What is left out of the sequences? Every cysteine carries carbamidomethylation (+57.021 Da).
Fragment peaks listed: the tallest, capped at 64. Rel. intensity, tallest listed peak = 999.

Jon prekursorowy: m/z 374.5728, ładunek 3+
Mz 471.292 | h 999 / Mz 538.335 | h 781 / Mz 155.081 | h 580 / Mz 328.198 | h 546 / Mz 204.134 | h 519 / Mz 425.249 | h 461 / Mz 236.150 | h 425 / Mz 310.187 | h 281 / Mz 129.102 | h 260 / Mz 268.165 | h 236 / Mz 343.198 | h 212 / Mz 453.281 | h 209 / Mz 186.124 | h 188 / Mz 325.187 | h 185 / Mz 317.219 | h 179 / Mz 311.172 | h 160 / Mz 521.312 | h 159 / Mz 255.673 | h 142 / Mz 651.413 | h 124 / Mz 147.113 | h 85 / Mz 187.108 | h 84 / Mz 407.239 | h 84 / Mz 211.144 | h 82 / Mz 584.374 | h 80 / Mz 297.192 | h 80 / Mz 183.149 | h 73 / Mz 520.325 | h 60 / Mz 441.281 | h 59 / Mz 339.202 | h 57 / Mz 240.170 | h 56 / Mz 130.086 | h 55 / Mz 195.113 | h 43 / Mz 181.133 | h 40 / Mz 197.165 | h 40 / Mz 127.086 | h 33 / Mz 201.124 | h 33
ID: KAQPLLPGIGK (confidence 0.99)
Theoretical neutral mass: 1120.6968 Da; Precursor error: -0.2 ppm; Matched intensity: 88%; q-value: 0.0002; Protein match: Putative succinate-semialdehyde dehydrogenase [NADP(+)] 2 (gabD2, P9WNX7); Location: 130-140
Ion assignments: 147.113 is y1 | 204.134 is y2 | 317.219 is y3 | 471.292 is y5 | 236.150 is y5++ | 584.374 is y6 | 328.198 is b3 | 425.249 is b4 | 538.335 is b5 | 651.413 is b6 | 129.102 is y1-H2O | 130.086 is y1-NH3 | 186.124 is y2-H2O | 187.108 is y2-NH3 | 310.187 is b3-H2O | 311.172 is b3-NH3 | 407.239 is b4-H2O | 520.325 is b5-H2O | 521.312 is b5-NH3 | 127.086 is internal PG-CO | 155.081 is internal PG | 183.149 is internal PL-CO | 211.144 is internal PL | 268.165 is internal LPG | 325.187 is internal PGIG | 339.202 is internal QPL

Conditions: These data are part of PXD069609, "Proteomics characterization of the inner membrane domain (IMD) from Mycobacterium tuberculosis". The sample derives from Mycobacterium tuberculosis TBR27. Membrane domains of Mycobacterium tuberculosis were separated by sucrose density gradient into the inner membrane domain (IMD) and the conventional plasma membrane-cell wall fraction (PM-CW). Proteomes were compared in biological triplicates. A separate IP experiment used PyrD-HA to purify IMD vesicles, with wild-type as negative control. Membrane fractions pelleted, SDS-PAGE short run, in-gel trypsin digestion; nanoLC on C18 column, 150 min gradient, Q Exactive DDA, HCD. Sample conditions: material: inner membrane domain fraction; medium: Middlebrook 7H9 with OADC. Proteins were digested with trypsin. Data were collected on Q Exactive.